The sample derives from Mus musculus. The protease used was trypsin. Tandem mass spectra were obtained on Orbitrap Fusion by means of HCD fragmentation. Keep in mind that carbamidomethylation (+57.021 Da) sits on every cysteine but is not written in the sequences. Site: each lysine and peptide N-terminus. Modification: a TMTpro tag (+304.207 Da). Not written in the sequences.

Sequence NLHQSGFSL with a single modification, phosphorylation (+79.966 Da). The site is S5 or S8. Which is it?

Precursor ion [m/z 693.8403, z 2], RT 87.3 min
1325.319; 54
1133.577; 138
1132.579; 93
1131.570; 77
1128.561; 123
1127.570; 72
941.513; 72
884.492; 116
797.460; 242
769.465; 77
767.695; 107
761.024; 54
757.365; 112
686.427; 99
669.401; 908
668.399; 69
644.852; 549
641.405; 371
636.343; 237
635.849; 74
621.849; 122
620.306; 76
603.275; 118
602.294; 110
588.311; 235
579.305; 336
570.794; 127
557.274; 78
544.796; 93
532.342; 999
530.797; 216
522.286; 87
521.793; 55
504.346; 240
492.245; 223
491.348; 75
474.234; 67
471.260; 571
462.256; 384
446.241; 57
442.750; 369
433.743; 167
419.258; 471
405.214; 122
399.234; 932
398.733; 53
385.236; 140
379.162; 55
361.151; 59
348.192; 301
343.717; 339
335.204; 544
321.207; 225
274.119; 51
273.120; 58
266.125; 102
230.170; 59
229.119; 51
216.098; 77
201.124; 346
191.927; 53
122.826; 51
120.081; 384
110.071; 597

S8 is the modified position, so the peptide reads NLHQSGFS[Phospho]L. What is seen for b(5)++ at 442.750, b(6)++ at 471.260 and b(5) at 884.492 fits S8 and does not fit S5.

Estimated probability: 0.99
Matched peaks:
ion	m/z
b(1) +N	419.258
b(2) +L	532.342
b(3) +H	669.401
b(4) +Q	797.460
b(4)++	399.234
b(5) +S	884.492
b(5)++	442.750
b(6) +G	941.513
b(6)++	471.260
b(7)++ +F	544.796
y(2)-H3PO4	201.124
y(3)-H3PO4	348.192
y(4)-H3PO4	405.214
y(5)-H3PO4	492.245
y(6)-H3PO4	620.306
y(7)-H3PO4	757.365
b(5)-H2O++	433.743
b(6)-H2O++	462.256
b(8)-H3PO4++	579.305
a(2)	504.346
a(3)	641.405
a(4)	769.465
prec-H3PO4++	644.852
QS internal	216.098
HQ internal	266.125
QSG internal	273.120
imm. H	110.071
imm. F	120.081